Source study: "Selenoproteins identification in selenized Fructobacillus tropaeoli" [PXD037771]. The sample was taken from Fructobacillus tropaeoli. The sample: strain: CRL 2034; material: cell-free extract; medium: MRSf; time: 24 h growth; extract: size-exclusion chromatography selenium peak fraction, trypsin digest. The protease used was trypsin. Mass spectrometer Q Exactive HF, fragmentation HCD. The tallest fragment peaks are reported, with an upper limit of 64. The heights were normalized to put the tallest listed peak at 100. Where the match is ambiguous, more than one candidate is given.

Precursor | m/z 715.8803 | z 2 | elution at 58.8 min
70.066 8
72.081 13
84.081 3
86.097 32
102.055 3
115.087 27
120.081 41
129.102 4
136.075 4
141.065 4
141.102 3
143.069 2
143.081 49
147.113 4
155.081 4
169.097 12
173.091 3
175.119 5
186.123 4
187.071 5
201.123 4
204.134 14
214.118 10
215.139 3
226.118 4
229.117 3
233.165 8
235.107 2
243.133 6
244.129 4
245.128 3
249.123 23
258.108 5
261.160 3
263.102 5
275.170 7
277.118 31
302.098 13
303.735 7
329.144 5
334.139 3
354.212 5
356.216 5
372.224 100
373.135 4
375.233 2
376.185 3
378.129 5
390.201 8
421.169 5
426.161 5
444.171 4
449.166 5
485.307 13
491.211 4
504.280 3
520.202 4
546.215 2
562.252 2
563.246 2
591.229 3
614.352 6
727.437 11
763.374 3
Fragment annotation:
372.224  y4
143.081  b2
120.081  imm F
86.097  imm L/I
115.087  a2
204.134  y2
485.307  y5
302.098  ADD internal
169.097  PA internal
727.437  y7
214.118  b3
233.165  FI-CO internal
70.066  imm P
275.170  y3
614.352  y6
243.133  LE internal
354.212  y4-H2O
187.071  AD internal
378.129  DDF internal
426.161  b5-H2O
329.144  b4
356.216  ILE internal
263.102  DF internal
449.166  ADDF internal
258.108  AAD internal
186.123  a3
129.102  y1-H2O
444.171  b5
373.135  AADD internal
147.113  y1
491.211  DDFI internal
226.118  PAG internal
261.160  FI internal
84.081  imm K-NH3
376.185  DFI internal
215.139  LE-CO internal
102.055  imm E
141.102  PA-CO internal
235.107  DF-CO internal
Top candidate: AAADDFILEIPAGK, 99%
Modifications: none
Calculated mass: 1429.7453 Da
Error: +0.5 ppm
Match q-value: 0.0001
From protein: NUDIX family (MutT) (R53137_KAKDMLNK_00563, A0ABN9YP03)
Location: 64-77
Neutral mass: 1429.746 Da
Order not fixed by the main ion series: F6-I7
Probable co-eluting peptide: FELFEMQETVR, charge 2, m/z 714.84; its peaks: y1 175.119, b2 277.118, y3 375.233, b3 390.201, y4 504.280, y6 763.374